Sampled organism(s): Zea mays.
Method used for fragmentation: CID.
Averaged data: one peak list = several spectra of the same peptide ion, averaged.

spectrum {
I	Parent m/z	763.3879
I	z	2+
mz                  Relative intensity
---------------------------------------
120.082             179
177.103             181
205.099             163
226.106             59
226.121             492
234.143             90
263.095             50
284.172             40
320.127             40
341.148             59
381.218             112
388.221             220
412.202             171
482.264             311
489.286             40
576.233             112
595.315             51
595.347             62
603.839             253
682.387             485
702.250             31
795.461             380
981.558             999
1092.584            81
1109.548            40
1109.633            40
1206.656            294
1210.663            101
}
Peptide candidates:
#1 GFDPQWLSITFSK	very strong
Modifications: none
Elemental formula: C73H104N16O20
Calculated mass: 1524.7613 Da
Order taken from the database: G1-F2, S12-K13
Peak identities: y2 234.143; y3 381.218; y4 482.264; y5 595.347; y6 682.387; y7 795.461; y8 981.558; y9 1109.633; y10 1206.656; y10(2+) 603.839; b2 205.099; b3 320.127; y9-NH3 1092.584; y10-NH3(2+) 595.315; a2 177.103; internal PQ 226.121; internal DPQ 341.148; internal PQW 412.202; Imm-F 120.082